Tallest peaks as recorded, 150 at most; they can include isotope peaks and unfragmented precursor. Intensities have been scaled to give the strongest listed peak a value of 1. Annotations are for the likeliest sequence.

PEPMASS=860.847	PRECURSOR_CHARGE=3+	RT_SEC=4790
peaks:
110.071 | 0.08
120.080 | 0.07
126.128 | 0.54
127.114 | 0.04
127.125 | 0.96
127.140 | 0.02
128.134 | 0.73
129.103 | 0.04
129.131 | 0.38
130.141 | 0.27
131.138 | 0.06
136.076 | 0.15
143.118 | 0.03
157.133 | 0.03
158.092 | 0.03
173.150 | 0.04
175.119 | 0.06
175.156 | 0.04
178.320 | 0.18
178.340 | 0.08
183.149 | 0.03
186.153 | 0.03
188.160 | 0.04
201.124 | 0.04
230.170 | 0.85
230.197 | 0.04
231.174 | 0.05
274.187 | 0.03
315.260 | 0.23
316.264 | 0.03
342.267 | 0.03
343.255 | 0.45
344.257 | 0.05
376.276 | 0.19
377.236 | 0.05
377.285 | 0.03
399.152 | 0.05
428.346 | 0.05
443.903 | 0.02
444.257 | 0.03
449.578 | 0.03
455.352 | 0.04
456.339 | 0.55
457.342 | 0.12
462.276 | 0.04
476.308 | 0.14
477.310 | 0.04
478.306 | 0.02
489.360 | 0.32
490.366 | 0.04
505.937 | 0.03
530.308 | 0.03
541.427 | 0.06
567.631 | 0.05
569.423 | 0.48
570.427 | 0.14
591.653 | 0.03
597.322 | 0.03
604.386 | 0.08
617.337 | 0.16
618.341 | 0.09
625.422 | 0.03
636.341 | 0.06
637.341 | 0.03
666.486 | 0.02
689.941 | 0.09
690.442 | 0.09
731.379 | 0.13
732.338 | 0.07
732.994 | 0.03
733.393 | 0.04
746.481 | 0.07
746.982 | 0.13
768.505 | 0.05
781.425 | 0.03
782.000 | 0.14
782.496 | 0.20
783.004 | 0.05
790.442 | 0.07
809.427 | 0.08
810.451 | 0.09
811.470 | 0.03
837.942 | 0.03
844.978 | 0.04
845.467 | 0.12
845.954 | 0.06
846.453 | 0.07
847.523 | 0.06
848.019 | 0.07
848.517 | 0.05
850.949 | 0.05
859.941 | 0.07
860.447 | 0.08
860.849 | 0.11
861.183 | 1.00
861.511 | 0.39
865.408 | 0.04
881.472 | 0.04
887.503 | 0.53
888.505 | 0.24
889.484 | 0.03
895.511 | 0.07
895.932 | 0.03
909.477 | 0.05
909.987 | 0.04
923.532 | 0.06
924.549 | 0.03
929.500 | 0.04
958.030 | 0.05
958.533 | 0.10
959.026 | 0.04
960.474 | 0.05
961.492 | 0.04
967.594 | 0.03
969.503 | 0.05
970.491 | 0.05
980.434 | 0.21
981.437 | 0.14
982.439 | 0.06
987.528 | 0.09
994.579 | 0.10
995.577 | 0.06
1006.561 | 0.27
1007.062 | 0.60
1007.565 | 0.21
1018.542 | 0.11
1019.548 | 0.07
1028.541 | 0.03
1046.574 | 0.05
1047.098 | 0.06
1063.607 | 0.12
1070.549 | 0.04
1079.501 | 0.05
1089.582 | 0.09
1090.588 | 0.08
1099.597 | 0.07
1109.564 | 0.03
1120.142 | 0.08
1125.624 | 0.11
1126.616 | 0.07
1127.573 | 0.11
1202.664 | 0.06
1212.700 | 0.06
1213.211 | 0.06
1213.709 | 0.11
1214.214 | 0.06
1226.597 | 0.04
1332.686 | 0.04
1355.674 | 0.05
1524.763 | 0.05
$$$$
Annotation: reporter ion at 127.13, intact tag at 230.17, reporter ion at 128.13, y14^2 13C at 1007.06, b2 at 456.34, reporter ion at 126.13, y6 at 887.50, b3 at 569.42, b1 at 343.26, reporter ion at 129.13, y2 at 489.36, y14^2 at 1006.56, reporter ion at 130.14, y6 13C at 888.51, a1 at 315.26, y14^2 13C2 at 1007.57, b10^2 13C at 782.50, y1 at 376.28, b3 13C at 570.43, b10^2 at 782.00, b2 13C at 457.34, y7 at 1018.54, p^3 at 860.85, y13^2 13C at 958.53, b8^2 13C at 690.44, y8 at 1089.58, internal PPEK[TMT6plex]E at 810.45, b8^2 at 689.94, y8 13C at 1090.59, y3 at 604.39, b11^2 13C at 848.02, b9^2 at 746.48, y7 13C at 1019.55, y5 at 790.44, y9 at 1202.66, a3 at 541.43, reporter ion at 131.14, b11^2 at 847.52, b11^2 13C2 at 848.52, b1 13C at 344.26, internal PGED at 399.15, intact tag 13C at 231.17, a2 at 428.35, y13^2 at 958.03, b10^2 13C2 at 783.00, y2 13C at 490.37, y11^2 at 844.98, b13^2 at 924.55, b7^2 at 625.42, a1 13C at 316.26, y6^2 at 444.26
What it could be: {"[TMT6plex]-IILPPEK[TMT6plex]ELAMPGEDLK[TMT6plex]": "99%"}
Formula: C110[13C]12H205N22[15N]3O32S; Calculated mass: 2579.5217 Da; Bonds covered: 15 of 16; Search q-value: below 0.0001; From protein: Elongation factor Tu, mitochondrial (TUFM, P49411); Residues: 392-408; Protein's organism: Homo sapiens; Precursor neutral mass: 2579.519 Da

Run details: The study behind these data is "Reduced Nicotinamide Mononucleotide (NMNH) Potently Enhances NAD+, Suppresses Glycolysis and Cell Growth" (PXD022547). Sample from Homo sapiens. Recorded for this sample: material: cultured cells. Digestion was done with trypsin. The mass spectrometer used was Orbitrap Fusion Lumos, with HCD as the fragmentation method.